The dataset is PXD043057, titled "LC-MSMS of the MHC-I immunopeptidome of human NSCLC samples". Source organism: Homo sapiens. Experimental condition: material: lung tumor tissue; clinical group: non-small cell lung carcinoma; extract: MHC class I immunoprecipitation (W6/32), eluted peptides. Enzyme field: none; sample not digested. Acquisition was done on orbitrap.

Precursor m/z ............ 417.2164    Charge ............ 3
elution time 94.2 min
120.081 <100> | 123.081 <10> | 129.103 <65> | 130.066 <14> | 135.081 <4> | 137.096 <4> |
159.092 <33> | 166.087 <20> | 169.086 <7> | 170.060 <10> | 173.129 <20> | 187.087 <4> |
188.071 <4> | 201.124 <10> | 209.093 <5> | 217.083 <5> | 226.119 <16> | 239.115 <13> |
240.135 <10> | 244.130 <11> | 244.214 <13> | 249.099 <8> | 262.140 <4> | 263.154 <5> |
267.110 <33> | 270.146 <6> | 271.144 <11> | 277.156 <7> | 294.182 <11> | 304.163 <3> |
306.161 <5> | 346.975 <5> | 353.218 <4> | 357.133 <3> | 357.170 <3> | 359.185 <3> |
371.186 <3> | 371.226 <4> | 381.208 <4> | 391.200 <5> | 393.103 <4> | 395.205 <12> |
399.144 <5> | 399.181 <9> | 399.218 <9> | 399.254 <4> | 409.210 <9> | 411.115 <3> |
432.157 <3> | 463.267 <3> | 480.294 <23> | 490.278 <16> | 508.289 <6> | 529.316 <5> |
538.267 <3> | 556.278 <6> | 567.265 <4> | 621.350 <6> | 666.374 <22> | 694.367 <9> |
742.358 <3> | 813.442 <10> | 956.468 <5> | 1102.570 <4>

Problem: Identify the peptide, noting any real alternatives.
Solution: {"HEKIWFDKF": "high, 99%"}

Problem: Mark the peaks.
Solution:
ion	m/z
y1	166.087
y2	294.182
y3	409.210
y4	556.278
y5	742.358
b2	267.110
b3	395.205
b4	508.289
b5	694.367
b7	956.468
y2-NH3	277.156
y3-H2O	391.200
y4-H2O	538.267
b2-H2O	249.099
b4-H2O	490.278
a2	239.115
a4	480.294
a5	666.374
int. DK	244.130
Imm-F	120.081
Imm-W	159.092

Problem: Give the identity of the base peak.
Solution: For m/z 120.081, the assignment is Imm-F: the immonium ion of phenylalanine.

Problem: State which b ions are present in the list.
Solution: b2, b3, b4, b5 and b7.